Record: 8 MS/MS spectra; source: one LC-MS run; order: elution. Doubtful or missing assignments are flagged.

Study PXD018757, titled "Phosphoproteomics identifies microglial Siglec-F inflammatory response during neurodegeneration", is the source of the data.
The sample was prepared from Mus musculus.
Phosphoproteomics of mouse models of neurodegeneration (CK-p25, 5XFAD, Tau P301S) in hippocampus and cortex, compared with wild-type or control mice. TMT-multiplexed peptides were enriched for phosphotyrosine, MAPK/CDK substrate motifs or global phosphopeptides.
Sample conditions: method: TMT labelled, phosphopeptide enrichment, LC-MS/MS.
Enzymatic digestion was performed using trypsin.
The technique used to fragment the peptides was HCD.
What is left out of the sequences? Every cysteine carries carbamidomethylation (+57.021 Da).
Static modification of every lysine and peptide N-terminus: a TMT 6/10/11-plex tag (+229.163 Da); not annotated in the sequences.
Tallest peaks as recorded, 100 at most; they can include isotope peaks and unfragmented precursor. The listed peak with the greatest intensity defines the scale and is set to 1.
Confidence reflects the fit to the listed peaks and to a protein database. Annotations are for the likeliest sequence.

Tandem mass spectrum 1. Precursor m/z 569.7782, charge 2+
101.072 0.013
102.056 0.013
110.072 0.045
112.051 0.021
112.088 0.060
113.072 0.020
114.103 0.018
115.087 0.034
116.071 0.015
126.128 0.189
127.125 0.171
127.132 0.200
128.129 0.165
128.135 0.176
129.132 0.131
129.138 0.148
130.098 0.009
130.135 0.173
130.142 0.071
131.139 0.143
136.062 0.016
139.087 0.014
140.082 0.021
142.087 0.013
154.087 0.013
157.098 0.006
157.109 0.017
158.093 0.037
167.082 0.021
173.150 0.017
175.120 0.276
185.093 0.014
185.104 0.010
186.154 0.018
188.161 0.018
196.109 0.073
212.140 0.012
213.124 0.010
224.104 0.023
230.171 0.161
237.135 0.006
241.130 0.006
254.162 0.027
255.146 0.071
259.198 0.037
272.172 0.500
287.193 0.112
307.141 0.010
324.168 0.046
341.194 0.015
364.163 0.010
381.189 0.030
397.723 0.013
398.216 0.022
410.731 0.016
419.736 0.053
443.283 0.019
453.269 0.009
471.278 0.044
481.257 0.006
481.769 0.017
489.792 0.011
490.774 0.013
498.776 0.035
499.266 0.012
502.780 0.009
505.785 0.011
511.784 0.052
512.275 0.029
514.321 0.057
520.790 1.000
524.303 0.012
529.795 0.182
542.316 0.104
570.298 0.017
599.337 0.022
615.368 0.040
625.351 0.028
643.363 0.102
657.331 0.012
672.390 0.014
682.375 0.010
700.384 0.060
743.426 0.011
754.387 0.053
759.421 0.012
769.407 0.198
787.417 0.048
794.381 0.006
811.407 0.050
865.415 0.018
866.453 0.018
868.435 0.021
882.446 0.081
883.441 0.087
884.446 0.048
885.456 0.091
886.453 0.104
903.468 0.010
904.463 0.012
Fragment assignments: -
Best hit: unassigned
Measured neutral mass: 1137.542 Da

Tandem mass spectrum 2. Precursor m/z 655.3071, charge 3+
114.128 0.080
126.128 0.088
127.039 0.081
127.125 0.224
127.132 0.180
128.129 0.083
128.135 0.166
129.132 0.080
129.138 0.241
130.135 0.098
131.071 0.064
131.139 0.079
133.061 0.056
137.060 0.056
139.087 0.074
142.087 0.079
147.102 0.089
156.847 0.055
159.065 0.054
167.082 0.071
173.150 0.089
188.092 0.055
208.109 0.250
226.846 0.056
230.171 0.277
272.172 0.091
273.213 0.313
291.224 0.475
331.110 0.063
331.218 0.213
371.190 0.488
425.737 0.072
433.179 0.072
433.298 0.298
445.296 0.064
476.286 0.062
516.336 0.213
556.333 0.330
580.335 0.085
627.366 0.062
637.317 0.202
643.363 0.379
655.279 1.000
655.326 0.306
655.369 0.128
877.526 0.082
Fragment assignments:
433.298: y2
580.335: y3
331.218: b1
556.333: b3
643.363: b4
516.336: y3-CH4SO
230.171: cleaved tag
126.128: tag reporter
127.125: tag reporter
127.132: tag reporter
128.129: tag reporter
128.135: tag reporter
129.132: tag reporter
129.138: tag reporter
130.135: tag reporter
131.139: tag reporter
Best hit: TPQSSS[Phospho]PM[Oxidation]DQM[Oxidation]GK
Probability correct: 0.55
Lower-ranked matches: TPQSS[Phospho]SPM[Oxidation]DQM[Oxidation]GK (confidence 0.05)
Positional isomers that this scan does not fully resolve.
Measured neutral mass: 1962.899 Da

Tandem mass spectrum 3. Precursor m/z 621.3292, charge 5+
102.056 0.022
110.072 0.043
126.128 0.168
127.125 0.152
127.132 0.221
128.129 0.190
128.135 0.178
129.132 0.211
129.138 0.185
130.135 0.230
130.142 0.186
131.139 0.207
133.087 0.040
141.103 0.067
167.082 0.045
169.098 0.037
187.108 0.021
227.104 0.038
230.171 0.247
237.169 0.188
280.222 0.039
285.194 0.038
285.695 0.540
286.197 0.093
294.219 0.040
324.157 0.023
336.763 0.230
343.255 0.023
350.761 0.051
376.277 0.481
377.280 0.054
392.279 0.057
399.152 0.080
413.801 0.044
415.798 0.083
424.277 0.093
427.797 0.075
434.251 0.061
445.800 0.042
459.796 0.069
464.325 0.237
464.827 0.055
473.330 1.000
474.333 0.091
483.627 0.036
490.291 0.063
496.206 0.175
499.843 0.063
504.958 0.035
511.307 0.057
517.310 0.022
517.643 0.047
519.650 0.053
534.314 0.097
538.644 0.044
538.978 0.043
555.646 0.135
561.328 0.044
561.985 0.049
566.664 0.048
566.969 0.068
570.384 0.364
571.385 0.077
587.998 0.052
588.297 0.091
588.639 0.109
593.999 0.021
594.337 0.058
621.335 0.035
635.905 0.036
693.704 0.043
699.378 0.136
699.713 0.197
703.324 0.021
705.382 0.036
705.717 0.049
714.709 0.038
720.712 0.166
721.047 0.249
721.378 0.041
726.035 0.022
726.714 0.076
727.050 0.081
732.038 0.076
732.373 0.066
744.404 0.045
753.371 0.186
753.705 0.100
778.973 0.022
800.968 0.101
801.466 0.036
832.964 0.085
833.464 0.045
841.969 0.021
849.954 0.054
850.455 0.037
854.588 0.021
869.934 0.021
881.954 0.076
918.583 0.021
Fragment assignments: -
Best hit: not identified
Measured neutral mass: 3101.610 Da

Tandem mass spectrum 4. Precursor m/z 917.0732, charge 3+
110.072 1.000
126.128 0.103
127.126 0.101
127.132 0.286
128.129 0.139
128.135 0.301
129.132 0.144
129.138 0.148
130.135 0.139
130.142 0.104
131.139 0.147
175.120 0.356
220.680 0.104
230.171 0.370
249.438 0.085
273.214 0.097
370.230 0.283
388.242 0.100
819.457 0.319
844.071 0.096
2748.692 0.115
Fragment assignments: -
Best hit: not identified
Measured neutral mass: 2748.198 Da

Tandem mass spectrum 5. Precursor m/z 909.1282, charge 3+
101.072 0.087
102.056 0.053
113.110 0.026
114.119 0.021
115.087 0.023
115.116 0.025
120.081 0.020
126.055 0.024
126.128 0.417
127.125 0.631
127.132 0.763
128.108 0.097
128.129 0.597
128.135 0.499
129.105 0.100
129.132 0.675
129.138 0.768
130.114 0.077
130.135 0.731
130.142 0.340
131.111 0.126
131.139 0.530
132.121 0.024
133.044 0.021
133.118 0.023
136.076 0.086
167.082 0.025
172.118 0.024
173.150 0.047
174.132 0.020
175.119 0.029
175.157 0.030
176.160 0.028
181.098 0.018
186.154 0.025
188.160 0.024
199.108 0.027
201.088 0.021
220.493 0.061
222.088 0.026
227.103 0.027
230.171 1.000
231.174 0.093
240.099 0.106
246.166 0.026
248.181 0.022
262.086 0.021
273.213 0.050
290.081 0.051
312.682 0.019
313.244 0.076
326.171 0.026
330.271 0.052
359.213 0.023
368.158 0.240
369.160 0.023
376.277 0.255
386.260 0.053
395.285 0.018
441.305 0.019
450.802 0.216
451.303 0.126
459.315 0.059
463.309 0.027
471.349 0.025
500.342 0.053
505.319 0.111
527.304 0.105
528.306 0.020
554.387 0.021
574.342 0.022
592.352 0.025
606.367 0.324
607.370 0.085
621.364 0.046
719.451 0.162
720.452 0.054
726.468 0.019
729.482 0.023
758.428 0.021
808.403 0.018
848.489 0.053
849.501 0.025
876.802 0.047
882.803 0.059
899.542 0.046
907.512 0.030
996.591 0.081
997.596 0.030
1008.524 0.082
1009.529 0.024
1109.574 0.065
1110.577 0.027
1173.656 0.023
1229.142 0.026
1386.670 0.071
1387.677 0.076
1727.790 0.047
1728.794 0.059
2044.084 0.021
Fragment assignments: -
Best hit: unknown
Measured neutral mass: 2724.363 Da

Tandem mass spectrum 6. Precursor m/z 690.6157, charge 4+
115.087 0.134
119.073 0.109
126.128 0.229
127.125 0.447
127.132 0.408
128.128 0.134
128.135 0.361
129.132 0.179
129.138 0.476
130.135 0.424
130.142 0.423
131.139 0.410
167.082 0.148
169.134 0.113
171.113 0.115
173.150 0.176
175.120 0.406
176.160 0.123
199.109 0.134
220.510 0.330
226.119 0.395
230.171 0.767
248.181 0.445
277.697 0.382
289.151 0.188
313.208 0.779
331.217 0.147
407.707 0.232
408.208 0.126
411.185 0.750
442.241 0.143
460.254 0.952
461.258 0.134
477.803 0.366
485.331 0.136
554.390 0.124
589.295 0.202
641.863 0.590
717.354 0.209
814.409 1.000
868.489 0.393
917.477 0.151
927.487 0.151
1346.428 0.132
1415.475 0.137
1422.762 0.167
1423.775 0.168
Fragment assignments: -
Best hit: no peptide assigned
Measured neutral mass: 2758.434 Da

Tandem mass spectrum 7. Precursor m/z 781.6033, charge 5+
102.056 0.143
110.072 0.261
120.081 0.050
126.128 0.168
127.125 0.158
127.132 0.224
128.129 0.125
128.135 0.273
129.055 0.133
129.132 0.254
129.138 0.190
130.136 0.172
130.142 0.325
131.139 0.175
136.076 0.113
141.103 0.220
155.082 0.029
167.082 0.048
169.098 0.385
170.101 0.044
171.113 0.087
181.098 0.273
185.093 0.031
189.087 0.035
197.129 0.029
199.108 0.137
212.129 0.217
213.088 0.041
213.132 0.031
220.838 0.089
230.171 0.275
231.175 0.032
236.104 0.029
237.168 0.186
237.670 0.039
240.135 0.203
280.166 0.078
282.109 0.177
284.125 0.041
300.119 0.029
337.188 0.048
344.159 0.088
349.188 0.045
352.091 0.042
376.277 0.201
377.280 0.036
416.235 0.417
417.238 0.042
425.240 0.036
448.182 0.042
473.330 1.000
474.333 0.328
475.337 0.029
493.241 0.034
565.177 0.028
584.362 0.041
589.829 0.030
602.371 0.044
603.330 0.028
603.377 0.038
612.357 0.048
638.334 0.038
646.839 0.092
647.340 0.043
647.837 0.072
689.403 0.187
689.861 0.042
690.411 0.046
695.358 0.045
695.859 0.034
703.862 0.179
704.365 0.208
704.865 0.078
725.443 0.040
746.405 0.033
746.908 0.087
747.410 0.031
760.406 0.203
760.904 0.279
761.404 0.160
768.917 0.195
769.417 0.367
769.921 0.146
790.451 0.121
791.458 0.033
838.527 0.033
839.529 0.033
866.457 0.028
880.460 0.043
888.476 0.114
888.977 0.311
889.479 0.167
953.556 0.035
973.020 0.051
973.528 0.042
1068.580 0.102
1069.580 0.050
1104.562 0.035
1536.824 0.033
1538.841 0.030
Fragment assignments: -
Best hit: not identified
Measured neutral mass: 3902.980 Da

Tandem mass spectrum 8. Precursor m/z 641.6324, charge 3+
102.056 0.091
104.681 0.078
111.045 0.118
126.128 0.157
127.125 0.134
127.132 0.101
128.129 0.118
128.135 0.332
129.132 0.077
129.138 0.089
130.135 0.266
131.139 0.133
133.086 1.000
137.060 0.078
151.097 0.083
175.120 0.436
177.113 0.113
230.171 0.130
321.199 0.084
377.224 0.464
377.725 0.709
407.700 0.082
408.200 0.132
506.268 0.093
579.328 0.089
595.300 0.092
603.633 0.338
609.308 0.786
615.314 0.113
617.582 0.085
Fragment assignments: -
Best hit: unidentified
Measured neutral mass: 1921.875 Da